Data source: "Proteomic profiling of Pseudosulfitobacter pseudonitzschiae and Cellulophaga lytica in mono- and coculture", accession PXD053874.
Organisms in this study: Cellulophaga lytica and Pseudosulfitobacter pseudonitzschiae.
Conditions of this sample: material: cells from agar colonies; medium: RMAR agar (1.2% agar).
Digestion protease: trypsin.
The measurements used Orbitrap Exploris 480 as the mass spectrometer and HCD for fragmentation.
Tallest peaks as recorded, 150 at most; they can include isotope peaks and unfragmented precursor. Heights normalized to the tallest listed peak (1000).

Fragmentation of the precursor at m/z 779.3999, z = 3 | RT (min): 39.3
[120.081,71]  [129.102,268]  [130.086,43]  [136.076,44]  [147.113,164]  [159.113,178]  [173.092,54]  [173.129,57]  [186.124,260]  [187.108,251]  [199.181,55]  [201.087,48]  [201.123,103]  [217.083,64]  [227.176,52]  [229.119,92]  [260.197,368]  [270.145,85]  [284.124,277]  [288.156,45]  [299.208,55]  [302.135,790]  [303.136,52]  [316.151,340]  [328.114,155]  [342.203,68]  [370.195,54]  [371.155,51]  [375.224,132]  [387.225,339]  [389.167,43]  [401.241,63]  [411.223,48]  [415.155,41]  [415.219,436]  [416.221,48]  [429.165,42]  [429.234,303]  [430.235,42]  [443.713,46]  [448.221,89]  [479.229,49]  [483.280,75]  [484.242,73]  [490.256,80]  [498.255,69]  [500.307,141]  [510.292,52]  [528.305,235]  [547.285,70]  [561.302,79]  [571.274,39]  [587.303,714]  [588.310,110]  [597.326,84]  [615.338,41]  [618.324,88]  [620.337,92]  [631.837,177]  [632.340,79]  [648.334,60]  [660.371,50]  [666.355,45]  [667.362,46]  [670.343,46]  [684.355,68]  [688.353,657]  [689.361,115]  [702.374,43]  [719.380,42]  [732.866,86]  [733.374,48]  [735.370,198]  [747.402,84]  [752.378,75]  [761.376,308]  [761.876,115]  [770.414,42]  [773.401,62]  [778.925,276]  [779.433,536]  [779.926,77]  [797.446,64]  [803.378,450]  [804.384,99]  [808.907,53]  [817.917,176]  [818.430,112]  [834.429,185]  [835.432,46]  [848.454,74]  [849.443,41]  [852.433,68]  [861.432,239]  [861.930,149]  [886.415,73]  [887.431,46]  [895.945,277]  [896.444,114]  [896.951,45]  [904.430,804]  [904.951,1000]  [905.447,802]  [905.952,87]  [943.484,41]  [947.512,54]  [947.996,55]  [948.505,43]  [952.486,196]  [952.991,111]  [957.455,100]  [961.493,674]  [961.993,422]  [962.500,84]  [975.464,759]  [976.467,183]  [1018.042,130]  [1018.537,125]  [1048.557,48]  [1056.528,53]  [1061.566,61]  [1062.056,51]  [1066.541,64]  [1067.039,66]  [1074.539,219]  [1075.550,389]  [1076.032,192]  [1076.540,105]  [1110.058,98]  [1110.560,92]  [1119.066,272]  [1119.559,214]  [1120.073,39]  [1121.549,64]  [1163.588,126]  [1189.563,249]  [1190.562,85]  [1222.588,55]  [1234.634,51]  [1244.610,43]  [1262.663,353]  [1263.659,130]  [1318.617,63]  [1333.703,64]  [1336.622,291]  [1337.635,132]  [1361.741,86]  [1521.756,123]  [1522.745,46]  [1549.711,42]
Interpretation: VSDLLSSIGKFDVATDTPDDLK - 99%
Chemical formula: C102H166N24O38
Bond coverage: 21 of 21
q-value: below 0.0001
From protein: Polysulphide reductase NrfD (Celly_1858, F0RCI4)
Position in protein: 496-517
Neutral mass: 2335.178 Da
Matched peaks:
147.113	y1
260.197	y2
375.224	y3
490.256	y4
587.303	y5
688.353	y6
803.378	y7
904.430	y8
975.464	y9
1074.539	y10
1189.563	y11
1336.622	y12
732.866	y13++
1521.756	y14
761.376	y14++
817.917	y15++
861.432	y16++
904.951	y17++
961.493	y18++
1018.042	y19++
1075.550	y20++
1119.066	y21++
187.108	b2
302.135	b3
415.219	b4
528.305	b5
615.338	b6
702.374	b7
1262.663	b12
631.837	b12++
1361.741	b13
129.102	y1-H2O
130.086	y1-NH3
670.343	y6-H2O
886.415	y8-H2O
443.713	y8-H2O++
957.455	y9-H2O
479.229	y9-H2O++
1056.528	y10-H2O
1318.617	y12-H2O
752.378	y14-H2O++
808.907	y15-H2O++
852.433	y16-H2O++
895.945	y17-H2O++
952.486	y18-H2O++
1066.541	y20-H2O++
1110.058	y21-H2O++
284.124	b3-H2O
510.292	b5-H2O
597.326	b6-H2O
684.355	b7-H2O
797.446	b8-H2O
159.113	a2
387.225	a4
500.307	a5
773.401	parent-H2O+++
173.092	internal AT
173.129	internal LS-CO
186.124	internal GK
199.181	internal LL-CO
201.123	internal LS
217.083	internal TD
227.176	internal LL
229.119	internal DL
270.145	internal LSS-H2O
288.156	internal LSS
299.208	internal IGK
316.151	internal SDL
328.114	internal PDD
342.203	internal DLL
389.167	internal ATDT
401.241	internal LLSS
429.165	internal DTPD
429.234	internal SDLL
448.221	internal GKFD
120.081	immonium F
303.136	b3 M+1
416.221	b4 M+1
430.235	internal SDLL M+1
588.310	y5 M+1
632.340	b12++ M+1
689.361	y6 M+1
733.374	y13++ M+1
761.876	y14++ M+1
804.384	y7 M+1
861.930	y16++ M+1
896.444	y17-H2O++ M+1
896.951	y17-H2O++ M+2
905.447	y17++ M+1
905.952	y17++ M+2
952.991	y18-H2O++ M+1
961.993	y18++ M+1
962.500	y18++ M+2
976.467	y9 M+1
1018.537	y19++ M+1
1067.039	y20-H2O++ M+1
1110.560	y21-H2O++ M+1
1119.559	y21++ M+1
1190.562	y11 M+1
1263.659	b12 M+1
1337.635	y12 M+1